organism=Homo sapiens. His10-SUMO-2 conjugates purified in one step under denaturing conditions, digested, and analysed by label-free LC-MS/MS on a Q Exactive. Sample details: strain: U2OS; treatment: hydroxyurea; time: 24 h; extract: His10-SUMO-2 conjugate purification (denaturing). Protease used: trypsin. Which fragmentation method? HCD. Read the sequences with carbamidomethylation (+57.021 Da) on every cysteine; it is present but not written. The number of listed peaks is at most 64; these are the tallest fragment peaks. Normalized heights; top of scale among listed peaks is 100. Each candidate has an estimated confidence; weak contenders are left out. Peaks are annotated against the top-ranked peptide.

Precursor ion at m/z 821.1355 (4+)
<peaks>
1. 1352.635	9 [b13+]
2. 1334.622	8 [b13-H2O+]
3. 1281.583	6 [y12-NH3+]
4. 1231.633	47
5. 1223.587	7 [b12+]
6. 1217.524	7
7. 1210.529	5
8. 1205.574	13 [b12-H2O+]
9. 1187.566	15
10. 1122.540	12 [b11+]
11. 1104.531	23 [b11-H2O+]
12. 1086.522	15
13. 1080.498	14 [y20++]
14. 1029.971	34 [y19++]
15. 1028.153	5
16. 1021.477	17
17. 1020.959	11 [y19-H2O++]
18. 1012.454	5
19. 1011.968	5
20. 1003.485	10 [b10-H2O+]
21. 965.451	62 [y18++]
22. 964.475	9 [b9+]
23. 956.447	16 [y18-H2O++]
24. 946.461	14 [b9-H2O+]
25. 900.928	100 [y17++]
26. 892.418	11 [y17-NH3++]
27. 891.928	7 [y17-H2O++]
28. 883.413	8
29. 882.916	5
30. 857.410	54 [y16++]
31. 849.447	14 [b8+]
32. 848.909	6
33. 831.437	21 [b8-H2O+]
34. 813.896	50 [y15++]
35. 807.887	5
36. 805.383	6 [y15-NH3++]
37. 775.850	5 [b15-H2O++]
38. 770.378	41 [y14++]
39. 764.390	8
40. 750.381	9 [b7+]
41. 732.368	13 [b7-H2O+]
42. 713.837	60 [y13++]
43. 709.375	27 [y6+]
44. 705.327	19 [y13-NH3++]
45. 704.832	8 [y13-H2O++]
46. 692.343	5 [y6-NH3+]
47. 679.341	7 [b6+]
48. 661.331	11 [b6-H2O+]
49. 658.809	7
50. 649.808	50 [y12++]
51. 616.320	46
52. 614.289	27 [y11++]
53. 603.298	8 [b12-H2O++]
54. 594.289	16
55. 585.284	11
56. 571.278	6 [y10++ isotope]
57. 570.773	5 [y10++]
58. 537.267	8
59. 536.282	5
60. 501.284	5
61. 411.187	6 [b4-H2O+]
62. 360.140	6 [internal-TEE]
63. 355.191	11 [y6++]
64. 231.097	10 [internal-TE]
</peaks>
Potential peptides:
  EALDIHAVDGTTEESSSLQASTTNDSGYRAR (confidence 99%)
PTMs: none | Chemical formula: C133H213N41O56 | Calculated mass: 3280.5080 Da | Explained intensity: 77% | Source protein: MAX gene-associated protein (MGA, Q8IWI9) | Location: 672-702 | Protein's organism: Homo sapiens | Order not shown by the fragments: E1-H6, G10-T11, T22-D25, S26-R31